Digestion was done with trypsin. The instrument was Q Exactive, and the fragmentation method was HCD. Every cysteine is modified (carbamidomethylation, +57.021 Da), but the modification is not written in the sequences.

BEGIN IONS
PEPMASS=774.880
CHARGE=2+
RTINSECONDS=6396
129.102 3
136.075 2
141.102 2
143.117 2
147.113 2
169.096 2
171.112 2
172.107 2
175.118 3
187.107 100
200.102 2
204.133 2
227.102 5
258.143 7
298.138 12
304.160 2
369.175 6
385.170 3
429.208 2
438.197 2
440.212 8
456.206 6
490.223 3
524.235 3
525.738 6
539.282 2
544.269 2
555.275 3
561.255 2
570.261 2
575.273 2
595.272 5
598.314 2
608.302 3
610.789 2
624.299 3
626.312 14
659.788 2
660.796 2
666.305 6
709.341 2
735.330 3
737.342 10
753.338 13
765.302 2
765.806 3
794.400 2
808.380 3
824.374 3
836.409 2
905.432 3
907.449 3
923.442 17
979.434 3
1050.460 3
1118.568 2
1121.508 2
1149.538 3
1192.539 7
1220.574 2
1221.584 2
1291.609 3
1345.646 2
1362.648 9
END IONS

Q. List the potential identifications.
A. VAPGTEAPAEPEAAAPA
How sure: 99%

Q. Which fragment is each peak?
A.
ion	m/z
a2	143.117
y2-H2O	169.096
b2	171.112
y2	187.107
internal EP	227.102
y3	258.143
internal EAP	298.138
internal EAPA	369.175
internal PGTE	385.170
internal PEAAA	440.212
internal PGTEA	456.206
internal PAEPE	524.235
b6	555.275
internal PAEPEA	595.272
a7	598.314
b7-H2O	608.302
b7	626.312
y8-H2O	737.342
b9	794.400
y9-H2O	808.380
b10-H2O	905.432
b10	923.442
b12	1149.538
b13	1220.574
b13 isotope	1221.584
b14	1291.609
b15	1362.648

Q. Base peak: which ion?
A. The signal at m/z 187.107 corresponds to y2, namely the last 2 residues (PA), charge 1+.

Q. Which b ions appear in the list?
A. b2, b6, b7, b9, b10, b12, b13, b14 and b15.

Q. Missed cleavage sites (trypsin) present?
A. The peptide contains none.